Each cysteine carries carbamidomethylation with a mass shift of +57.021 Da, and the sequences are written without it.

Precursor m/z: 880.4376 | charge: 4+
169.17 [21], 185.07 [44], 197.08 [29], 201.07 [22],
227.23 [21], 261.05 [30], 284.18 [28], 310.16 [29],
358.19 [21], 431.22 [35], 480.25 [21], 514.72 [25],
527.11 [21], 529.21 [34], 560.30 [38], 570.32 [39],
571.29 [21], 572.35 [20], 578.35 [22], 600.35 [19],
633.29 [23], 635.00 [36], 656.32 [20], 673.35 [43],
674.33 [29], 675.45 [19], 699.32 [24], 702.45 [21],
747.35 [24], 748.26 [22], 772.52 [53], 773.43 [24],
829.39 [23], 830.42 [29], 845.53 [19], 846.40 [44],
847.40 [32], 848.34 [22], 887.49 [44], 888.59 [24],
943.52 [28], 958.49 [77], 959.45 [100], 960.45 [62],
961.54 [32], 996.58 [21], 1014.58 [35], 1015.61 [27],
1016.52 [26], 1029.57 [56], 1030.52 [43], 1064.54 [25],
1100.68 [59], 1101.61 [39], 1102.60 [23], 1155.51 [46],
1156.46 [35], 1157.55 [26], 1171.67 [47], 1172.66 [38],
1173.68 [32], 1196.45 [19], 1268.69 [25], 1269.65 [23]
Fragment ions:
  185.07 y(1)
  284.18 y(2)
  431.22 y(3)
  560.30 y(4)
  673.35 y(5)
  772.52 y(6)
  887.49 y(7)
  958.49 y(8)
  1029.57 y(9)
  1100.68 y(10)
  1171.67 y(11)
  633.29 b(6)
  747.35 b(7)
  846.40 b(8)
  959.45 b(9)
  1155.51 b(11)
  1268.69 b(12)
  656.32 y(5)-NH3
  829.39 b(8)-NH3
  480.25 b(9)²⁺ or y(8)²⁺
  773.43 y(6) isotope
  888.59 y(7) isotope
  960.45 b(9) isotope
  1030.52 y(9) isotope
  1101.61 y(10) isotope
  1156.46 b(11) isotope
  1172.66 y(11) isotope
  1269.65 b(12) isotope
Likeliest peptide: FPDMAANVIPVLMEFLSDNNEAAAADVLEFVR[+10.0083] (prob. 99%)
Monoisotopic mass: 3517.7137 Da
Precursor mass error: +2.2 ppm
Intensity explained: 55%
Backbone bonds with an ion: 17 of 31
Protein match: Coatomer subunit beta (COPB1, P53618)
Protein positions: 394-425
Taxon: Homo sapiens
Precursor neutral mass: 3517.721 Da
Residues the ladder does not order: F1-A6, P10-V11, M13-E21

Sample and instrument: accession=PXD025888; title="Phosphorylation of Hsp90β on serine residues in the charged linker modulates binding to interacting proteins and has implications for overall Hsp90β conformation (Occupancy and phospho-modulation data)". The sample under study is from Homo sapiens. Tandem mass spectra were obtained on Orbitrap Fusion. The fragment scans are low resolution (about ±0.5 m/z).